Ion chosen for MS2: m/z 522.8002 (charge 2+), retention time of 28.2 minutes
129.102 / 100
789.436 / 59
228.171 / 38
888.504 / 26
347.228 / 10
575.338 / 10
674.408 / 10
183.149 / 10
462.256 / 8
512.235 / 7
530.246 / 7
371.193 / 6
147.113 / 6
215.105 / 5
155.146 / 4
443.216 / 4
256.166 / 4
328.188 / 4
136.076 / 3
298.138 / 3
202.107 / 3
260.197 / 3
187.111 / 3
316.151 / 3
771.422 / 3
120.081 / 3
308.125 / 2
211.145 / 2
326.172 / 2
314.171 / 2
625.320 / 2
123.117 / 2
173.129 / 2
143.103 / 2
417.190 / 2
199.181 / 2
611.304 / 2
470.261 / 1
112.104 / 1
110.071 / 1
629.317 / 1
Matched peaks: 147.11 = y1, 260.20 = y2, 347.23 = y3, 462.26 = y4, 575.34 = y5, 674.41 = y6, 789.44 = y7, 888.50 = y8, 256.17 = b2, 371.19 = b3, 470.26 = b4, 771.42 = y7-H2O, 129.10 = a1, 228.17 = a2, 215.11 = int(VD), 298.14 = int(LDS-H2O), 314.17 = int(VDV), 316.15 = int(LDS), 328.19 = int(DVL), 443.22 = int(DVLD)
Peptide matches: {"[Carbamidomethyl]-VVDVLDSIK": "85%"}
Modifications: carbamidomethylation on the N-terminus | Molecular formula: C46H81N11O16 | Monoisotopic mass: 1043.5863 Da | Matched intensity: 83% | Bond coverage: 8 of 8 | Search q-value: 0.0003 | Protein: Carbonic anhydrase 2 (CA2, P00918) | Residues: 159-167 | Taxon: Homo sapiens | Neutral mass: 1043.586 Da

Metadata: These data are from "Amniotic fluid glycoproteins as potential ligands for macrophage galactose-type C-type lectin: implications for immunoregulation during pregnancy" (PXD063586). In terms of species, the sample is from Homo sapiens. Sample details: material: amniotic fluid. Digestion enzyme: trypsin. Which instrument? Orbitrap Exploris 480.